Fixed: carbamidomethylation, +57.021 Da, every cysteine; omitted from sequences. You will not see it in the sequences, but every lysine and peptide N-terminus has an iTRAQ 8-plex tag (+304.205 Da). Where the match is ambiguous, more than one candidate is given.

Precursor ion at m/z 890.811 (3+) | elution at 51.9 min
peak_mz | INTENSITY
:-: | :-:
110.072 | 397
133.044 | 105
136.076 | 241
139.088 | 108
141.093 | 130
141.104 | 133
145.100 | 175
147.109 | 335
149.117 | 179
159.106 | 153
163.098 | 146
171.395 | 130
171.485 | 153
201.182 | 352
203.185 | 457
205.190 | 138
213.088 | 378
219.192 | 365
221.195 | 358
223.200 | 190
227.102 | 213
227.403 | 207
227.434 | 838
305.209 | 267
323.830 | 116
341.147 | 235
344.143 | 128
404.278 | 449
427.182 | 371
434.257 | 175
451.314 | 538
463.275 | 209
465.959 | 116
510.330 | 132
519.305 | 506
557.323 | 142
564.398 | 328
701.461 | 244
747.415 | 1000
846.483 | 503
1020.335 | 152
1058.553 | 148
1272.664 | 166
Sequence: VDIDVPDVDVEGPEWHLK
Certainty: confident, 98%
PTMs: only the fixed ones | Chemical formula: C107[13C]14H188N28[15N]2O37 | Monoisotopic mass: 2669.4162 Da | Share of listed intensity explained: 44% | Cleavages seen: 10 of 17 | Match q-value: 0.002 | Protein's organism: Capra hircus
Fragment ions: 747.415 b4+, 451.314 y1+, 519.305 b2+, 846.483 b5+, 404.278 b1+, 110.072 Imm-H, 427.182 internal DVPD, 564.398 y2+, 305.209 tag ion, 701.461 y3+, 1272.664 b9+, 1058.553 b7+, 557.323 y6++, 344.143 internal DID

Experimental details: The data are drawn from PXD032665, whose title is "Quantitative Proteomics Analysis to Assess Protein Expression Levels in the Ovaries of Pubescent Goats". Sample from Capra hircus. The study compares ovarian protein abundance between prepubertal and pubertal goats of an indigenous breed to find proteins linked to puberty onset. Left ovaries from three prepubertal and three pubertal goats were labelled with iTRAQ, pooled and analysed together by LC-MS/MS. The proteins underwent trypsin digestion. Note that the instrument was Q Exactive HF.